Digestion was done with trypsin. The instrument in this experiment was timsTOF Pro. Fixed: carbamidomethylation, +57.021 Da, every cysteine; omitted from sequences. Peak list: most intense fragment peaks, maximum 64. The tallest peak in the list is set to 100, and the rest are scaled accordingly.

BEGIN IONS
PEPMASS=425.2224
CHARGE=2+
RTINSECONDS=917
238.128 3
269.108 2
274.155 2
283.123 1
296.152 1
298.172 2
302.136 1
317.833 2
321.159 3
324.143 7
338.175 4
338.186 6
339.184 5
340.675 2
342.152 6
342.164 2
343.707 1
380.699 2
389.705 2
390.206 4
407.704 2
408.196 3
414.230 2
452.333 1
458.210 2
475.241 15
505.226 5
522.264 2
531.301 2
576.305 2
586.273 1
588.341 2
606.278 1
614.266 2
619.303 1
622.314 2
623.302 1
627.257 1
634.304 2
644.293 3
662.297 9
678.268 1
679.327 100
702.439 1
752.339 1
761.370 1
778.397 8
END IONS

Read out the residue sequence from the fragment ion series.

Precursor m/z = 425.2224, charge = 2+, neutral mass = 848.430 Da.

y series | from C-terminus | start H2O + H+ (19.018):
y2 338.186: +319.168 = a gap that may be R + Y (this step gives no order)
y3 475.241: +137.055 = H
y4 622.314: +147.073 = F
y5 679.327: +57.013 = G
y6 778.397: +99.070 = V
From the final y ion to the whole peptide (MH+): 71.04 = A

Together the steps give AVGFH[gap 319.168], with each open stretch written as its mass.

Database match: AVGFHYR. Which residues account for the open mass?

- YR: calculated 319.164, observed 319.168
Total: 848.429 Da calculated, 848.430 Da from the precursor.

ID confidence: confident, 99%
Assigned peaks:
- 321.159: y2-NH3
- 338.186: y2
- 389.705: y6^2+
- 458.210: y3-NH3
- 475.241: y3
- 622.314: y4
- 662.297: y5-NH3
- 679.327: y5
- 761.370: y6-NH3
- 778.397: y6